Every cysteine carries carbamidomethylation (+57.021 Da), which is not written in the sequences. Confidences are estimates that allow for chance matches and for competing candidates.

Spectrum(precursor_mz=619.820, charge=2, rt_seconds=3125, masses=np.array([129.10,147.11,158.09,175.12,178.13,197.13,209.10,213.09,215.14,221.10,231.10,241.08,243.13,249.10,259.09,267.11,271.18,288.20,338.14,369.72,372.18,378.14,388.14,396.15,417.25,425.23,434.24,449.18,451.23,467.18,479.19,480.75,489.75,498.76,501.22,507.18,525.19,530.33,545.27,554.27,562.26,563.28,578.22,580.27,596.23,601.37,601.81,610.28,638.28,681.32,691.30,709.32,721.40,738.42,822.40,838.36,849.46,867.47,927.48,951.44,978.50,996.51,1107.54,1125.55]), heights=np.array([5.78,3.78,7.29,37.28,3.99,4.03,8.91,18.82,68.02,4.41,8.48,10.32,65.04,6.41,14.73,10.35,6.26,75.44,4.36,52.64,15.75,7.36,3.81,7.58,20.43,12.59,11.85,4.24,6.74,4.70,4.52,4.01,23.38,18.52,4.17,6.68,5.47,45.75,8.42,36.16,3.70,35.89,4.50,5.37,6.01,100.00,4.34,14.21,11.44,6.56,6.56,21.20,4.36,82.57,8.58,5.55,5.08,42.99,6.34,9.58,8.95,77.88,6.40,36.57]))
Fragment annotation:
ion	m/z
y5	601.37
y6	738.42
y8	996.51
y2	288.20
a2	215.14
b2	243.13
y6(2+)	369.72
y4	530.33
y7	867.47
y1	175.12
y9	1125.55
y9-H2O(2+)	554.27
y9(2+)	563.28
y8-H2O(2+)	489.75
b6	709.32
y3	417.25
y8(2+)	498.76
b3	372.18
EE internal	259.09
a5	610.28
y7-H2O(2+)	425.23
y7(2+)	434.24
b5	638.28
EH internal	267.11
EE-H2O internal	241.08
b8	951.44
y8-H2O	978.50
HA internal	209.10
b7	822.40
EE-CO internal	231.10
EEH internal	396.15
EEH-H2O internal	378.14
y1-NH3	158.09
EHAL internal	451.23
a6	681.32
b6-H2O	691.30
EH-H2O internal	249.10
y9-H2O	1107.54
y2-NH3	271.18
EEEH internal	525.19
y7-H2O	849.46
EHA internal	338.14
y6-NH3	721.40
b4	501.22
EEE internal	388.14
Likeliest peptide: IEEEHALELR
Certainty: 0.99
Also possible: none
PTMs: none
Formula: C53H87N15O19
Theoretical neutral mass: 1237.6303 Da
Intensity explained: 91%
Bond coverage: 9 of 9
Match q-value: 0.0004
Protein: RNA polymerase-binding transcription factor DksA (dksA, Q1LS64)
Residues: 156-165
Taxon: Cupriavidus metallidurans
Measured neutral mass: 1237.625 Da

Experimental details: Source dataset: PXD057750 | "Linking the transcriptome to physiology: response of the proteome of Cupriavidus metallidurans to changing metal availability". Material from Cupriavidus metallidurans CH34 was analysed. Sample conditions: medium: Tris-buffered mineral salt medium with sodium gluconate. Digestion was done with trypsin. Recorded with HCD fragmentation (instrument: Orbitrap Exploris 480).